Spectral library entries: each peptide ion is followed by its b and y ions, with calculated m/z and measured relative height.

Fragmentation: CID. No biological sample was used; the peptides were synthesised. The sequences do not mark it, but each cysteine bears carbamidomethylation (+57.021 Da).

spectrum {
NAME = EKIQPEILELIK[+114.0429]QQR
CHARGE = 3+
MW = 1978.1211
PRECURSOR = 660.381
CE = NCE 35
# Mass int annotation
258.14 40 b2
303.18 180 y2
337.19 140 y4++
371.23 150 b3
393.73 210 y5++
419.74 20 b7++
431.24 680 y3
450.27 270 y6++
476.28 40 b8++
499.29 150 b4
514.80 70 y7++
540.80 90 b9++
571.34 170 y8++
596.34 30 b5
597.34 210 b10++
627.88 50 y9++
653.88 20 b11++
673.37 1000 y4
692.40 40 y10++
725.38 40 b6
740.93 650 y11++
774.95 160 b12++
786.46 430 y5
804.96 290 y12++
838.47 130 b7
861.50 340 y13++
899.54 190 y6
903.01 90 b14++
951.55 50 b8
1028.58 100 y7
1080.59 150 b9
1141.67 30 y8
1193.68 110 b10
1306.76 90 b11
1480.85 10 y11
}

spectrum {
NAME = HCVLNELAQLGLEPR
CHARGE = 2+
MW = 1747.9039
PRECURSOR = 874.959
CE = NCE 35
# Mass int annotation
272.17 355 y2
298.10 263 b2
397.17 145 b3
401.21 184 y3
469.23 26 b8++
498.80 13 y9++
510.25 184 b4
514.30 105 y4
533.26 26 b9++
563.32 13 y10++
571.32 790 y5
589.80 66 b10++
620.34 66 y11++
624.29 145 b5
676.88 13 y12++
684.40 447 y6
739.38 92 b13++
753.33 329 b6
787.90 53 b14++
806.43 66 y14++
812.46 513 y7
866.42 1000 b7
883.50 631 y8
937.46 329 b8
996.58 540 y9
1065.51 382 b9
1125.63 342 y10
1178.60 605 b10
1235.62 211 b11
1239.67 553 y11
1348.70 368 b12
1352.75 658 y12
1451.82 776 y13
1477.75 671 b13
1574.80 39 b14
1611.85 118 y14
}

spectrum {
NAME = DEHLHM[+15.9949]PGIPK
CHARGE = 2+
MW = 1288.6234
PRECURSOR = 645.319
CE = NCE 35
# Mass int annotation
244.17 420 y2
245.08 90 b2
329.68 20 y6++
357.25 20 y3
382.14 220 b3
390.16 10 b6++
398.21 30 y7++
414.27 20 y4
454.75 10 y8++
467.20 110 b8++
495.22 180 b4
511.32 300 y5
523.28 380 y9++
523.74 300 b9++
572.27 100 b10++
587.81 320 y10++
632.28 150 b5
658.36 140 y6
779.31 310 b6
795.42 410 y7
876.37 20 b7
908.50 160 y8
933.39 50 b8
1045.56 130 y9
1046.47 1000 b9
1143.53 40 b10
}

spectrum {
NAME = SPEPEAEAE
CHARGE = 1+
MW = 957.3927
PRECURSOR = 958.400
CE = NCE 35
# Mass int annotation
419.18 20 y4
540.23 80 b5
611.27 210 b6
645.27 1000 y6
740.31 650 b7
774.32 80 y7
811.35 550 b8
871.37 30 y8
}

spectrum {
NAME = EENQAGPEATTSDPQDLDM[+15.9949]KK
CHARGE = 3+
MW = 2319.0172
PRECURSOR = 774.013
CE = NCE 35
# Mass int annotation
495.75 40 y8++
537.27 40 y4
553.26 10 y9++
572.23 30 b5
596.78 20 y10++
647.30 40 y11++
650.35 20 y5
697.83 50 y12++
733.35 60 y13++
846.39 280 y15++
874.90 1000 y16++
910.42 470 y17++
974.45 30 y18++
990.49 40 y8
1031.47 80 y19++
}

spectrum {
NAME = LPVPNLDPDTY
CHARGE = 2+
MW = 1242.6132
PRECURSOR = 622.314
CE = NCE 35
# Mass int annotation
182.08 190 y1
211.14 20 b2
283.13 110 y2
310.21 160 b3
495.21 260 y4
521.31 50 b5
610.24 240 y5
634.39 320 b6
723.32 30 y6
749.42 690 b7
846.47 20 b8
934.42 160 y8
961.50 190 b9
1062.55 1000 b10
}

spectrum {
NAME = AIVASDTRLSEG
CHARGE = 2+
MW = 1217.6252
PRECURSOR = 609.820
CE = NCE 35
# Mass int annotation
185.13 179 b2
205.08 143 y2
284.20 464 b3
292.11 250 y3
355.23 339 b4
405.20 268 y4
407.72 89 b8++
442.27 196 b5
464.27 250 b9++
468.23 36 y9++
507.78 196 b10++
517.76 1000 y10++
557.29 161 b6
561.30 179 y5
572.30 554 b11++
574.30 18 y11++
658.34 107 b7
662.35 286 y6
777.37 393 y7
814.44 607 b8
864.41 893 y8
927.53 732 b9
935.44 893 y9
1014.56 857 b10
1034.51 518 y10
}

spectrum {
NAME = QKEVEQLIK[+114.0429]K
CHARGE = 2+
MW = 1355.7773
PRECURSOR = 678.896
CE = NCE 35
# Mass int annotation
257.16 70 b2
371.69 300 b6++
386.20 190 b3
389.25 1000 y2
484.77 40 b8++
485.27 110 b4
486.30 40 y7++
502.33 550 y3
550.82 150 y8++
605.84 270 b9++
614.31 600 b5
615.42 660 y4
742.37 50 b6
743.48 710 y5
855.46 130 b7
872.52 830 y6
968.54 300 b8
971.59 530 y7
1100.63 770 y8
1210.68 220 b9
1228.73 30 y9
}

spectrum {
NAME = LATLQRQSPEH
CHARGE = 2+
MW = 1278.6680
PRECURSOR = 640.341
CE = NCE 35
# Mass int annotation
285.12 35 y2
286.18 35 b3
382.17 407 y3
441.21 35 y7++
449.76 47 b8++
469.20 151 y4
497.76 186 y8++
548.28 651 y9++
562.81 128 b10++
583.80 233 y10++
597.26 128 y5
683.42 70 b6
753.36 140 y6
811.48 198 b7
881.42 198 y7
898.51 1000 b8
994.51 81 y8
995.56 58 b9
1095.55 140 y9
1124.61 721 b10
1166.59 12 y10
}

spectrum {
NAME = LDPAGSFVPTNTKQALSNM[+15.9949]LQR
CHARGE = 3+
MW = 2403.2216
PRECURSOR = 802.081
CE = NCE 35
# Mass int annotation
541.26 167 b6
688.33 250 b7
728.88 83 b14++
764.37 500 y6
787.40 500 b8
809.42 417 y14++
858.96 750 y15++
877.46 83 y7
932.49 583 y16++
976.01 417 y17++
1004.52 1000 y18++
1040.04 167 y19++
1088.56 583 y20++
}

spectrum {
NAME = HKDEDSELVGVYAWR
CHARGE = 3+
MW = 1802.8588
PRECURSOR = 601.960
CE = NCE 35
# Mass int annotation
298.15 20 y4++
313.13 10 b5++
347.69 30 y5++
356.65 20 b6++
361.20 110 y2
376.20 20 y6++
381.19 20 b3
421.17 60 b7++
425.73 70 y7++
432.24 170 y3
477.71 380 b8++
482.27 30 y8++
510.23 80 b4
527.25 760 b9++
546.80 110 y9++
555.76 390 b10++
590.31 80 y10++
595.30 460 y4
625.26 40 b5
686.82 220 b12++
694.37 180 y5
712.29 20 b6
722.34 180 b13++
751.39 1000 y6
815.38 110 b14++
841.33 60 b7
850.46 180 y7
954.42 80 b8
963.54 20 y8
1053.48 30 b9
1110.51 20 b10
}

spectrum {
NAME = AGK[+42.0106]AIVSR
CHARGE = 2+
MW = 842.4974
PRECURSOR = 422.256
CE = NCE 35
# Mass int annotation
129.07 30 b2
175.12 80 y1
242.15 20 b5++
262.15 280 y2
299.17 630 b3
358.23 410 y6++
361.22 410 y3
370.21 320 b4
386.74 130 y7++
474.30 390 y4
483.29 270 b5
545.34 1000 y5
582.36 180 b6
669.39 30 b7
715.45 50 y6
}